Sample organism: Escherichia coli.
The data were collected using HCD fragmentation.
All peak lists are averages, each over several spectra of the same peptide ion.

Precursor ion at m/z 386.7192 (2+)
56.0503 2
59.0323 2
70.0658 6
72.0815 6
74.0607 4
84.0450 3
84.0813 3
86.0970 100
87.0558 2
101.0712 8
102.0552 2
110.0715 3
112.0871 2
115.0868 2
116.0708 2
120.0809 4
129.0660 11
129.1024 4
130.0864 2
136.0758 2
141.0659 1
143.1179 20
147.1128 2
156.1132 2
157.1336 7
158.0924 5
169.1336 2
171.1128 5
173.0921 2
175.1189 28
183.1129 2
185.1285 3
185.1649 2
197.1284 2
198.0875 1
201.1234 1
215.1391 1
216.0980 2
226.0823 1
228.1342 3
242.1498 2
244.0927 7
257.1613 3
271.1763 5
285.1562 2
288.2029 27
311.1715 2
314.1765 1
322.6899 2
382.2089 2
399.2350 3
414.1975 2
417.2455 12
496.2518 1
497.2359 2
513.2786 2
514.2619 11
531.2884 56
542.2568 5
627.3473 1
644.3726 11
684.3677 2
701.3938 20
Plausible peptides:
1) AGLNEIR (very high, 99%)
Modified residues: none
Calculated monoisotopic mass: 771.4239 Da
Source protein: Uncharacterized protein YggE (yggE, P0ADS6)
Protein's organism: Escherichia coli
Order not shown by the fragments: none
Ions assigned:
175.1189: y1
288.2029: y2
417.2455: y3
531.2884: y4
644.3726: y5
322.6899: y5++
701.3938: y6
129.0660: b2
242.1498: b3
158.0924: y1-NH3
271.1763: y2-NH3
399.2350: y3-H2O
513.2786: y4-H2O
514.2619: y4-NH3
627.3473: y5-NH3
314.1765: y5-NH3++
684.3677: y6-NH3
101.0712: a2
143.1179: GL-CO internal
171.1128: GL internal
216.0980: NE-CO internal
226.0823: NE-H2O internal
228.1342: LN internal
244.0927: NE internal
285.1562: GLN internal
414.1975: GLNE internal
84.0450: imm. E-H2O
86.0970: imm. L/I
87.0558: imm. N
102.0552: imm. E
112.0871: imm. R-NH3